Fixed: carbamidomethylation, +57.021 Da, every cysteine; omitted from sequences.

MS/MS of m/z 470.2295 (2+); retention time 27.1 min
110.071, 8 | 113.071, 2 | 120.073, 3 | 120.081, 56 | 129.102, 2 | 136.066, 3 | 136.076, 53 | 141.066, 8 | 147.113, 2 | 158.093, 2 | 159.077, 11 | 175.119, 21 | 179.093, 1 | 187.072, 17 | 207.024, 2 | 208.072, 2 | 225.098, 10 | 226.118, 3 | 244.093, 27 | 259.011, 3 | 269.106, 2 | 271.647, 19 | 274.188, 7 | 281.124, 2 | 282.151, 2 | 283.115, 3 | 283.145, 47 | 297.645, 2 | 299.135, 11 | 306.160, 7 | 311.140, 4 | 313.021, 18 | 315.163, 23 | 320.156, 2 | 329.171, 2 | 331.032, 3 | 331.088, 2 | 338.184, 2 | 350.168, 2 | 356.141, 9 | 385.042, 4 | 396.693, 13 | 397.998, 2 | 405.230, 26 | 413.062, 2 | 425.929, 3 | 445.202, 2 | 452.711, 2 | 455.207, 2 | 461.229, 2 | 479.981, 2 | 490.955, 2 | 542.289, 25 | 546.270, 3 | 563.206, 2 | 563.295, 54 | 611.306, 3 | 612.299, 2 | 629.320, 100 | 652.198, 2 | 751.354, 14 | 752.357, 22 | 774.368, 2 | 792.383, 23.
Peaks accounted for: 110.071 [immonium H], 120.081 [immonium F], 136.076 [immonium Y], 158.093 [y1-NH3], 175.119 [y1], 225.098 [int(SH)], 269.106 [int(HM)], 271.647 [y4 2+], 274.188 [y2], 283.145 [a2], 306.160 [y5-H2O 2+], 311.140 [b2], 315.163 [y5 2+], 356.141 [int(SHM)], 396.693 [y6 2+], 405.230 [y3], 455.207 [int(SHMV)], 461.229 [parent-H2O 2+], 542.289 [y4], 611.306 [y5-H2O], 612.299 [y5-NH3], 629.320 [y5], 774.368 [y6-H2O], 792.383 [y6]
Suggested sequence: FYSHMVR (confidence 0.99)
Mods: none
Elemental formula: C43H62N12O10S
Mass error: +1.3 ppm
Backbone bonds with an ion: 6 of 6

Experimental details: The sample under study is from Homo sapiens. Proteins were proteolysed with trypsin. Fragmented using HCD.